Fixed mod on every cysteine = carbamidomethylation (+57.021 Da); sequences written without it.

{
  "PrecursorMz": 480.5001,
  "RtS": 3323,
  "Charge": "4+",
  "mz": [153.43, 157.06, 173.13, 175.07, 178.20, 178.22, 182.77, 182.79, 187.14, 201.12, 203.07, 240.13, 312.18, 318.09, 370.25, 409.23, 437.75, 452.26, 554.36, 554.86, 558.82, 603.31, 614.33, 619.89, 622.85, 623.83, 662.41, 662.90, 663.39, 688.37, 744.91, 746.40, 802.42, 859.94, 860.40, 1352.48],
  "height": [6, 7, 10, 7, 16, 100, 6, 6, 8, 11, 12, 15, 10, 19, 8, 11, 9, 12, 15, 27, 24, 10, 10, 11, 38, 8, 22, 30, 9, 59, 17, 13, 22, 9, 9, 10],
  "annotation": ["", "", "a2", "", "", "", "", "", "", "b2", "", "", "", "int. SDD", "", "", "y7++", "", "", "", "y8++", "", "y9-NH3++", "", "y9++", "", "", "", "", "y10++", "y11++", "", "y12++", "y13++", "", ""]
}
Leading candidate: ISDDLMQK[GG]ISTQNRR
Match confidence: high
Competing matches: n/a
PTMs: a diglycine remnant of ubiquitin on K8
Chemical formula: C77H135N27O28S
Calculated mass: 1917.9691 Da
Precursor mass error: +1.2 ppm
Matched intensity: 37%
Cleavages seen: 7 of 14
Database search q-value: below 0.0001
Organism: Homo sapiens
Neutral mass: 1917.971 Da

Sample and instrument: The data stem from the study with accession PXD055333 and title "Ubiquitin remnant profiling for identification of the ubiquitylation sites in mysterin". The sample originates from Homo sapiens. The sample: strain: HEK293T; material: cells; genotype: mysterin RING finger mutant (H4014N) overexpression; extract: K-ε-GG ubiquitin remnant peptide enrichment. Digestion: trypsin. The spectra come from Orbitrap Fusion Lumos, and fragmentation was by HCD.